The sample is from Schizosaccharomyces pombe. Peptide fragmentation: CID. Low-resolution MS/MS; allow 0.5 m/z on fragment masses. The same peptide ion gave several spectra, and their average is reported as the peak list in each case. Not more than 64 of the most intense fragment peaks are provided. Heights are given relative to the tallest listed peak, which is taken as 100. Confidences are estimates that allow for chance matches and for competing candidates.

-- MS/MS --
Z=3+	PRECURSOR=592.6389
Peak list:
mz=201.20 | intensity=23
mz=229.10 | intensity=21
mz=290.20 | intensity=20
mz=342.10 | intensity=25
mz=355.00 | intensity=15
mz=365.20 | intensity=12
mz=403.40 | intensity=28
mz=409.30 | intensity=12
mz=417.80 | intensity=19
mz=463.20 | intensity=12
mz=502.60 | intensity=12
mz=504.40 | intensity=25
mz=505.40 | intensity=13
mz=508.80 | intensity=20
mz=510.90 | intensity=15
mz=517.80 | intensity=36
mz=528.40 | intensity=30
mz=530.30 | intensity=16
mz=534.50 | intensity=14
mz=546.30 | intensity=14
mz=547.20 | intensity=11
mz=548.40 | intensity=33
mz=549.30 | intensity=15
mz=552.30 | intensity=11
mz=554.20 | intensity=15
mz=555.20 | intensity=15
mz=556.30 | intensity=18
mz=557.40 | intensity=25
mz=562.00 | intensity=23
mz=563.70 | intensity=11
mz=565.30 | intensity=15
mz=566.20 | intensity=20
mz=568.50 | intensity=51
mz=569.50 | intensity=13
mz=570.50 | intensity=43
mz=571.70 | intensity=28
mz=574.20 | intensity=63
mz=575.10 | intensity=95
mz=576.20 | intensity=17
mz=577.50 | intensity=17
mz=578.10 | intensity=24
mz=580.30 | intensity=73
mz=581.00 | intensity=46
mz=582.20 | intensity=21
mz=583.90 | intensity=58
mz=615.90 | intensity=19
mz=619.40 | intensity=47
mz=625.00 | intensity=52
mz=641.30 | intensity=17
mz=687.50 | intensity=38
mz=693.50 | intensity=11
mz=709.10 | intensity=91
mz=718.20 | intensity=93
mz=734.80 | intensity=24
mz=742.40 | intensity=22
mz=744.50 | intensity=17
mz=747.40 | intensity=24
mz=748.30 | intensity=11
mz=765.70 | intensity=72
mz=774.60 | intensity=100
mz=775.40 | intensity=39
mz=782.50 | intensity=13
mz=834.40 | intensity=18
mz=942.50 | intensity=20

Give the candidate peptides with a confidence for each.
DLLGELTSLSQDTIDR
Match confidence: very high
Could also be: none

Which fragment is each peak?
201.20 is a2, 290.20 is y2, 403.40 is y3, 417.80 is y7++, 504.40 is y4, 517.80 is y9++, 528.40 is b5, 568.50 is y10++, 570.50 is b11-H2O++, 619.40 is y5, 625.00 is y11++, 687.50 is b13++, 718.20 is y13++, 742.40 is b7, 747.40 is y6, 748.30 is y6 isotope, 774.60 is y14++, 834.40 is y7